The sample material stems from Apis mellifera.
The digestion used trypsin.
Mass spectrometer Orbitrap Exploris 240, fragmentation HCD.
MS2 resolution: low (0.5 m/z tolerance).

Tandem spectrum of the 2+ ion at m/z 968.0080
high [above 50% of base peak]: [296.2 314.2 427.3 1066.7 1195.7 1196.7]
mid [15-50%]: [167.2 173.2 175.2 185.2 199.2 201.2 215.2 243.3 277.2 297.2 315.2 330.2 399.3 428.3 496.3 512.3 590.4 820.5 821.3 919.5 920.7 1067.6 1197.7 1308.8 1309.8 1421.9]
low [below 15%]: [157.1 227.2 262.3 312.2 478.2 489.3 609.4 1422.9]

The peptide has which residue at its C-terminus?
R (arginine).

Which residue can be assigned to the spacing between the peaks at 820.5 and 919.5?
Between the peaks lies a gap of 99.0, matching valine (V), for which the residue mass is 99.1.

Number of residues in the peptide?
Residues: 17.

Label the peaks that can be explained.
| m/z | ion |
|---|---|
| 175.2 | y1 |
| 262.3 | y2 |
| 489.3 | y4 |
| 590.4 | y5 |
| 820.5 | y7 |
| 919.5 | y8 |
| 1066.7 | y9 |
| 1195.7 | y10 |
| 1308.8 | y11 |
| 1421.9 | y12 |
| 201.2 | b2 |
| 157.1 | y1-H2O |
| 496.3 | b5-H2O |
| 609.4 | b6-H2O |
| 173.2 | a2 |
| 920.7 | y8 13C |
| 1067.6 | y9 13C |
| 1196.7 | y10 13C |
| 1309.8 | y11 13C |
| 1422.9 | y12 13C |

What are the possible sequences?
* SLPSELIEFVTETNLSR [very high]

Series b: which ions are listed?
b2.

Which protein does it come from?
Leucine-rich repeat-containing protein DDB_G0290503 (LOC113219404, A0A7M7SSA8), residues 1338 to 1354; number of other genes with the same peptide: 1.

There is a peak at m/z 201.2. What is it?
The identity of the m/z 201.2 peak is b2: the first 2 residues (SL), charge 1+.

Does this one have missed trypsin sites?
It has none.